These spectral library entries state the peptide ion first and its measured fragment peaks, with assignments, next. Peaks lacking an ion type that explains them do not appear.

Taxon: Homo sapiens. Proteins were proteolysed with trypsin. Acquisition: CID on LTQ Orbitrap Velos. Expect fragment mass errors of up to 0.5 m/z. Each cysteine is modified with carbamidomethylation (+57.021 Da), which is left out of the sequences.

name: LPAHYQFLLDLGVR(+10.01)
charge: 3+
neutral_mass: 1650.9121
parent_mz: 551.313
mz_array: [341.33, 419.28, 429.37, 454.32, 455.44, 471.83, 485.82, 569.30, 570.36, 599.68, 656.59, 682.43, 683.43, 857.52, 858.54, 970.52]
intensity_array: [419, 120, 361, 423, 126, 499, 640, 943, 290, 335, 104, 999, 266, 416, 200, 254]
assignment: ["y3", "b4", "b7(2+)", "y4", "y4 M+1", "y8(2+)", "b8(2+)", "y5", "y5 M+1", "b10(2+)", "b11(2+)", "y6", "y6 M+1", "b7", "b7 M+1", "b8"]
Estimated probability: 0.99